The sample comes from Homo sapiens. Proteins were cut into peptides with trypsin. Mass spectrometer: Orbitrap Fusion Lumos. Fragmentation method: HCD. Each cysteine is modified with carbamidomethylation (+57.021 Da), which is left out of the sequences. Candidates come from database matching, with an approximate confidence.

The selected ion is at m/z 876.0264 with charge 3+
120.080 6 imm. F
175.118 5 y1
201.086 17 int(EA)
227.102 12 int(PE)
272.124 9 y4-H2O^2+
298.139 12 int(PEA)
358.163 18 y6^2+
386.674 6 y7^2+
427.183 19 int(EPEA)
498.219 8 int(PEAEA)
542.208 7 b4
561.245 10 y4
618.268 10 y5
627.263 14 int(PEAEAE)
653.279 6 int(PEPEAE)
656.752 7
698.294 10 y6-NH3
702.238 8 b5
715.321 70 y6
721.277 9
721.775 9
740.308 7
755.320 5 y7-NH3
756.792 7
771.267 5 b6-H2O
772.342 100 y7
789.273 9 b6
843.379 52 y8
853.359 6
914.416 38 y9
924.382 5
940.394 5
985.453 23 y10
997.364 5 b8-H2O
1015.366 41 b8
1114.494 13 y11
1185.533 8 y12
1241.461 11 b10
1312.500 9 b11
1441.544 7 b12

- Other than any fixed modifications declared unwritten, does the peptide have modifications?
  No, there is none to report.

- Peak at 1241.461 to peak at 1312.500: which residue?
  Here the gap is 71.039, a match for alanine (A) with its residue mass of 71.037.

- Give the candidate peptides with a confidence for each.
  1. FSFCCSPEPEAEAEAAAGPGPCER	99%

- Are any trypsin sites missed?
  No.

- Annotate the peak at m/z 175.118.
  m/z: 175.118 | Ion: y1 | Description: the last residue (R), charge 1+